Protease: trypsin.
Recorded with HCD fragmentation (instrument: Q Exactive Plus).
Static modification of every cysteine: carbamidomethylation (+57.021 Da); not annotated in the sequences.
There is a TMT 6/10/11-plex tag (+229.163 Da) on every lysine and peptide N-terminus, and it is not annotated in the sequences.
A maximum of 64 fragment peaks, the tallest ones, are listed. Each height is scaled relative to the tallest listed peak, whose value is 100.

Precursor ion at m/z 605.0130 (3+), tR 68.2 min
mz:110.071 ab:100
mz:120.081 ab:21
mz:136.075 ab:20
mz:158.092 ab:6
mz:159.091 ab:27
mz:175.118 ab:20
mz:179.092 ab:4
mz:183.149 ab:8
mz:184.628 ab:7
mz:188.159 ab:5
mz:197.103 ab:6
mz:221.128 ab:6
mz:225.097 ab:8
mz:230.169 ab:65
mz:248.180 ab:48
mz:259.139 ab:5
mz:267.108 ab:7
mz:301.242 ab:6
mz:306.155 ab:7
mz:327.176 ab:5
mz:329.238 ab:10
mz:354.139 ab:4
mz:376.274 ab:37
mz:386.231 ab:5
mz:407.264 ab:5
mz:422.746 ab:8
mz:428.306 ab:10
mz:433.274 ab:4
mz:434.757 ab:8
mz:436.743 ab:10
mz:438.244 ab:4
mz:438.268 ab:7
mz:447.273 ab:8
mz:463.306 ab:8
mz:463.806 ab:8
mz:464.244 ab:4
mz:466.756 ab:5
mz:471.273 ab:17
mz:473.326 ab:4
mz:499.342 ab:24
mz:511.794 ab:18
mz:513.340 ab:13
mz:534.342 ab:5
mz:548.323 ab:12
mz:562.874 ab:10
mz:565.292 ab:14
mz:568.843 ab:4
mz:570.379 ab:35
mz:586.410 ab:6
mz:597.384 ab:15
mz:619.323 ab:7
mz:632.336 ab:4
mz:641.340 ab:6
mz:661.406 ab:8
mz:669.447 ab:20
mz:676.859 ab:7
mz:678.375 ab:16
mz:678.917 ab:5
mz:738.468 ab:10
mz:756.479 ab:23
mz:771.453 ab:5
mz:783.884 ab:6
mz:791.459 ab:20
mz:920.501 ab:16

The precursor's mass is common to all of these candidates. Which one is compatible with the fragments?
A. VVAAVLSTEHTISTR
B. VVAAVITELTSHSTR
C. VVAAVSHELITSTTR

VVAAVSHELITSTTR, candidate C. b and y ions that find a matching peak: 6 for A, 6 for B and 14 for C.

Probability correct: 0.99
Assigned peaks: y1 = 175.118; y4 = 464.244; y5 = 565.292; y6 = 678.375; y7 = 791.459; y8 = 920.501; b1 = 329.238; b2 = 428.306; b3 = 499.342; b4 = 570.379; b5 = 669.447; b6 = 756.479; b7^2 = 447.273; b8^2 = 511.794; y1-NH3 = 158.092; y2-NH3 = 259.139; b6-H2O = 738.468; b7-H2O^2 = 438.268; a1 = 301.242; int(SH-CO) = 197.103; int(SH) = 225.097; int(HE) = 267.108; int(SHE) = 354.139; imm. H = 110.071; intact tag = 230.169